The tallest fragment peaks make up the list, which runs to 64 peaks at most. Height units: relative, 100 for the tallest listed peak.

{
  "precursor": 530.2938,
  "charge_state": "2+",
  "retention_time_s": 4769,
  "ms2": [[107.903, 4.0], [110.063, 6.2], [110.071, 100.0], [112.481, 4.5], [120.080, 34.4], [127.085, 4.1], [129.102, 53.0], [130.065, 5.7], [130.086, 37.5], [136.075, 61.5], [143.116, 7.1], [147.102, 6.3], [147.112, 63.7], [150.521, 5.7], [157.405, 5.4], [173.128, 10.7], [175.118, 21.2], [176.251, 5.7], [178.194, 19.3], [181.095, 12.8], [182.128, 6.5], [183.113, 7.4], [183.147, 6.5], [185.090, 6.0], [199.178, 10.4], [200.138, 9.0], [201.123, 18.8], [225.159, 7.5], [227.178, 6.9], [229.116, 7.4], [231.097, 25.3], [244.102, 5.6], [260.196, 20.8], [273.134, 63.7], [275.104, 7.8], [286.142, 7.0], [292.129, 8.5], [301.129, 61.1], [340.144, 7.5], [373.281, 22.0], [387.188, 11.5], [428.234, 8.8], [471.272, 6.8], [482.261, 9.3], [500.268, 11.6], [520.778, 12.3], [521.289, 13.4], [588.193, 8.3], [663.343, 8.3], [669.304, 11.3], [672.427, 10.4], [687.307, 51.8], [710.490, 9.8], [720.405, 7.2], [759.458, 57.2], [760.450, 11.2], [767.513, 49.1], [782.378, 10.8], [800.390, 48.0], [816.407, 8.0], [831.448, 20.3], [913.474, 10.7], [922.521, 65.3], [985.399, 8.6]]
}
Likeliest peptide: HYSLADLLK
How sure: firm, 99%
Modifications: none; Calculated mass: 1058.5760 Da; Cleavages seen: 6 of 8; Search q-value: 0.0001; Species: Homo sapiens; Observed mass: 1058.573 Da
Ion assignments:
147.112: y1
260.196: y2
373.281: y3
672.427: y6
759.458: y7
922.521: y8
301.129: b2
687.307: b6
800.390: b7
913.474: b8
129.102: y1-18
130.086: y1-17
782.378: b7-18
273.134: a2
521.289: precursor-18^2
173.128: int. SL-28
183.113: int. SL-18
201.123: int. SL
229.116: int. DL
387.188: int. SLAD
110.071: H immonium
136.075: Y immonium

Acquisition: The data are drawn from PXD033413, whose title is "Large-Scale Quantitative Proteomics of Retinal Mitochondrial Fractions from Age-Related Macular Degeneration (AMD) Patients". Taxonomy: Homo sapiens. The sample: material: retinal pigment epithelium, organelle-enriched fraction; clinical group: no AMD (Minnesota Grading System stage 1). Cleaved with trypsin. Recorded on Orbitrap Fusion Lumos.